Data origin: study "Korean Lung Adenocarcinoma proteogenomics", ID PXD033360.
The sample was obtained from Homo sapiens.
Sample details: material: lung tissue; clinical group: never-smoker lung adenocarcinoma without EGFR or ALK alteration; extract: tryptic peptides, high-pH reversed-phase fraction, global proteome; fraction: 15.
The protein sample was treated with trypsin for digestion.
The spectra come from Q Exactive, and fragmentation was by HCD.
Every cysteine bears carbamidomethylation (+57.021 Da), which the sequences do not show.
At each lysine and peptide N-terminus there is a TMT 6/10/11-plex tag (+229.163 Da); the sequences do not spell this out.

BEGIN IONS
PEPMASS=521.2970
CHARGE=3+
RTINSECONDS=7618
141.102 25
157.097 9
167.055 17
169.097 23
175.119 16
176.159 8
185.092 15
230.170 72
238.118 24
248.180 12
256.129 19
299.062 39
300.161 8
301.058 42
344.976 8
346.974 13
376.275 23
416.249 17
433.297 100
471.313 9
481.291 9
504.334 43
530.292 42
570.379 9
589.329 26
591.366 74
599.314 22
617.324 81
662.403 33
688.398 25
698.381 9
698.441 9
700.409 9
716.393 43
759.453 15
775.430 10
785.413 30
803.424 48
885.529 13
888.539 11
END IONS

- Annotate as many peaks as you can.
  y1 +K 376.275; y2 +G 433.297; y3 +A 504.334; y4 +S 591.366; y5 +A 662.403; y6 +P 759.453; b1 +W 416.249; b2 +N 530.292; b3 +S 617.324; b4 +V 716.393; b5 +S 803.424; b3-H2O 599.314; b4-H2O 698.381; b5-H2O 785.413; a3 589.329; a4 688.398; a5 775.430; internal PA-CO 141.102; internal SP-CO 157.097; internal PA 169.097; internal SP 185.092; internal SPA-H2O 238.118; internal SPA 256.129; whole tag 230.170

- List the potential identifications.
  WNSVSPASAGK
Estimated probability: 99%
Runners-up: -